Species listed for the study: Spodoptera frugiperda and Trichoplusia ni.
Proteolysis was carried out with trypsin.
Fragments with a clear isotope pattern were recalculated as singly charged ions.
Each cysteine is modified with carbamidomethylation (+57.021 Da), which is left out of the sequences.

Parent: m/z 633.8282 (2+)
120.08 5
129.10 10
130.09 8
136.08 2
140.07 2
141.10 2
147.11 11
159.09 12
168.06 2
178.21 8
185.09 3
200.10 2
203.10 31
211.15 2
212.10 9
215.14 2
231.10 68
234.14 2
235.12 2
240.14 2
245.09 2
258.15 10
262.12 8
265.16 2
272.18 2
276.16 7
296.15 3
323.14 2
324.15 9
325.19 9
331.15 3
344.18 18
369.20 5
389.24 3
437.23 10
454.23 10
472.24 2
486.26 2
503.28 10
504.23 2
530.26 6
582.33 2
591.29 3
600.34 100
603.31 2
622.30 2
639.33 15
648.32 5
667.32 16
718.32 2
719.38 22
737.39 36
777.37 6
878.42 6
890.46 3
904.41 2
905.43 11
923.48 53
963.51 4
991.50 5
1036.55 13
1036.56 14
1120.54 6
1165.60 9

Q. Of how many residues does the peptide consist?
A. 10 residues in total.

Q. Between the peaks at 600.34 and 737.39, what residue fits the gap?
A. Observed difference: 137.05. Matching residue: histidine (H). Residue mass: 137.06.

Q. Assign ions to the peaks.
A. 147.11 -> y1+ +K; 276.16 -> y2+ +E; 389.24 -> y3+ +I; 503.28 -> y4+ +N; 600.34 -> y5+ +P; 737.39 -> y6+ +H; 369.20 -> y6++; 923.48 -> y7+ +W; 1036.56 -> y8+ +I; 1165.60 -> y9+ +E; 231.10 -> b2+ +TE; 344.18 -> b3+ +I; 530.26 -> b4+ +W; 667.32 -> b5+ +H; 878.42 -> b7+ +PN; 991.50 -> b8+ +I; 1120.54 -> b9+ +E; 129.10 -> y1-H2O+; 130.09 -> y1-NH3+; 258.15 -> y2-H2O+; 582.33 -> y5-H2O+; 719.38 -> y6-H2O+; 203.10 -> a2+; 639.33 -> a5+; 963.51 -> a8+; 212.10 -> PN internal; 235.12 -> HP internal; 296.15 -> WH-CO internal; 324.15 -> WH internal; 325.19 -> PNI internal; 437.23 -> IWH internal; 454.23 -> PNIE internal; 159.09 -> imm(W)

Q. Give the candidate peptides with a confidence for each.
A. TEIWHPNIEK - almost certain